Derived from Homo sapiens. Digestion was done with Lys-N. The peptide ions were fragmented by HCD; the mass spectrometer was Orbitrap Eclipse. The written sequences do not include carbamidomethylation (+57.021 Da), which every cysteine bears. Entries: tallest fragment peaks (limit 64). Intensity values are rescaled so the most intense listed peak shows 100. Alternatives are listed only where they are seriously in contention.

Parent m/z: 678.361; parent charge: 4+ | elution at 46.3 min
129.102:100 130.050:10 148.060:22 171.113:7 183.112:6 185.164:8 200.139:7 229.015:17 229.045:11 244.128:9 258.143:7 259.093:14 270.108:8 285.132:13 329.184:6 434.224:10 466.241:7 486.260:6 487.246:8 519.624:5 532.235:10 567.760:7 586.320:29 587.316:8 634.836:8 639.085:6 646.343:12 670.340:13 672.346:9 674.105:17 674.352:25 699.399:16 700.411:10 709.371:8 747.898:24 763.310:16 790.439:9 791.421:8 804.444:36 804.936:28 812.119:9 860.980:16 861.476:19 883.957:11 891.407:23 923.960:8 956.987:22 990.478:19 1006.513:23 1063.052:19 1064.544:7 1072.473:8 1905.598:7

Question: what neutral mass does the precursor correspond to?
2709.415 Da; that is (m/z − 1.00728) times 4.

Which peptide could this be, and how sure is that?
KAESAVIVANPREEIIVKNKDEEE
Match confidence: high

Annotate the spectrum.
130.050 -> y(1)-H2O; 148.060 -> y(1); 171.113 -> AV internal; 183.112 -> b(2)-NH3; 200.139 -> b(2); 244.128 -> b(5) 2+; 258.143 -> SAV internal; 259.093 -> y(2)-H2O; 329.184 -> b(3); 487.246 -> b(5); 586.320 -> b(6); 674.105 -> precursor-NH3 4+; 674.352 -> precursor-NH3 4+ 13C; 699.399 -> b(7); 747.898 -> b(14) 2+; 763.310 -> y(6); 804.444 -> b(15) 2+; 812.119 -> b(22) 3+; 860.980 -> b(16) 2+; 861.476 -> b(16) 2+ 13C; 891.407 -> y(7); 956.987 -> y(16) 2+; 990.478 -> y(8); 1006.513 -> y(17) 2+; 1063.052 -> y(18) 2+

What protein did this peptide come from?
Reticulon-4 (RTN4, Q9NQC3), residues 309 to 332.

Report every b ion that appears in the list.
b2, b3, b5, b6, b7, b14, b15, b16 and b22.

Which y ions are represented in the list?
y1, y6, y7, y8, y16, y17 and y18.

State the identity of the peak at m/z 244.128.
At m/z 244.128 the ion is b(5) 2+, which denotes the first 5 residues (KAESA), charge 2+.